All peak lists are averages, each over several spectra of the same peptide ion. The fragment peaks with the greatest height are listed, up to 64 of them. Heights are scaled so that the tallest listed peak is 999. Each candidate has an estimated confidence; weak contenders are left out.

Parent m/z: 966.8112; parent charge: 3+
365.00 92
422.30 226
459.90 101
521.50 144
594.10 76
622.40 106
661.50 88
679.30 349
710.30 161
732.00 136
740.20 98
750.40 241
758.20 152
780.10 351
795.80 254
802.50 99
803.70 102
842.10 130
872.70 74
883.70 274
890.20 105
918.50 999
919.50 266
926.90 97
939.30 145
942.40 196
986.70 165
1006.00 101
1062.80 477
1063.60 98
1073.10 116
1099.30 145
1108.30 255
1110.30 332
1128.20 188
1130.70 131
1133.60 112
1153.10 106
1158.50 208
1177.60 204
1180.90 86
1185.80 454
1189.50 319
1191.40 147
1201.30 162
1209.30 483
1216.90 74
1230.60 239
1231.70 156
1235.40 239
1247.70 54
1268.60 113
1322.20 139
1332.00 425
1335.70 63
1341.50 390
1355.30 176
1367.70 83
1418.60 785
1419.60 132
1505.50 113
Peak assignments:
ion	m/z
y3 +FAK	365.00
y4 +G	422.30
y5 +V	521.50
y6 +T	622.40
y7 +G	679.30
y8 +A	750.40
y10 +PA	918.50
y10^2+	459.90
y13 +M(ox)SG	1209.30
y19^2+	883.70
y23^2+	1128.20
y24^2+ +D	1185.80
y25^2+ +V	1235.40
b11	1133.60
b14 +TAI	1418.60
b23^2+	1110.30
b25^2+ +GT	1189.50
b28^2+ +VGF	1341.50
y16-H2O^2+	732.00
b16-H2O^2+	780.10
b28-H2O^2+	1332.00
b29-H2O^2+	1367.70
y12 or y22-H2O^2+	1062.80
y10 M+1	919.50
b14 M+1	1419.60
First choice: SDGGLVDIDNFTAISAIM(ox)SGPAAGTVGFAK
P(correct): 0.99
Modified residues: oxidation on M18
Molecular formula: C126H200N32O44S
Cleavages seen: 14 of 29
Protein match: Uncharacterized protein C11D3.14c (SPAC11D3.14c, Q10093)
Protein's organism: Schizosaccharomyces pombe

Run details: This one is from Schizosaccharomyces pombe. Method used for fragmentation: CID. MS2 resolution: low (0.5 m/z tolerance).